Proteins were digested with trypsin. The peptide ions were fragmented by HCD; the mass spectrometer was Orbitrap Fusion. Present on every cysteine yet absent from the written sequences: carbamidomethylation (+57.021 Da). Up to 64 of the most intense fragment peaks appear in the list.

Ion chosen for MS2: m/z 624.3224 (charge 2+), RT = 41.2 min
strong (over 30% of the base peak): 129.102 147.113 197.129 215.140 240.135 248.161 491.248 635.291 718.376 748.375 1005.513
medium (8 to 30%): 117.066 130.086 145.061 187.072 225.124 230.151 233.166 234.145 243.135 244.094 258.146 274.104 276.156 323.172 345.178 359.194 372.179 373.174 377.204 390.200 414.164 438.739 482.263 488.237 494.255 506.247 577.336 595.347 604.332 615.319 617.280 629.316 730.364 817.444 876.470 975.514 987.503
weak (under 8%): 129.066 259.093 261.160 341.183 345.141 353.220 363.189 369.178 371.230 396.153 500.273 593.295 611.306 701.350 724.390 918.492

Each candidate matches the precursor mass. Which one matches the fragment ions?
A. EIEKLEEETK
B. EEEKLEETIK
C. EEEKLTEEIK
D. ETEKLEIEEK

Selected: A, EIEKLEEETK.

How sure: high
What each peak is: 147.113: y1 | 248.161: y2 | 377.204: y3 | 506.247: y4 | 635.291: y5 | 748.375: y6 | 876.470: y7 | 438.739: y7^2+ | 1005.513: y8 | 243.135: b2 | 372.179: b3 | 500.273: b4 | 129.102: y1-H2O | 130.086: y1-NH3 | 230.151: y2-H2O | 359.194: y3-H2O | 488.237: y4-H2O | 617.280: y5-H2O | 730.364: y6-H2O | 987.503: y8-H2O | 494.255: y8-H2O^2+ | 225.124: b2-H2O | 482.263: b4-H2O | 595.347: b5-H2O | 724.390: b6-H2O | 363.189: b6-NH3^2+ | 215.140: a2 | 615.319: precursor-H2O^2+ | 240.135: internal-EK-H2O | 258.146: internal-EK | 259.093: internal-EE | 353.220: internal-IEK-H2O | 371.230: internal-IEK
Further peaks fit a co-eluting peptide: SGEGTVNITNEK, 2+, precursor 624.81. Ions: 145.061: b2 | 274.104: b3 | 276.156: y2 | 390.200: y3 | 491.248: y4 | 604.332: y5 | 718.376: y6 | 817.444: y7 | 918.492: y8 | 975.514: y9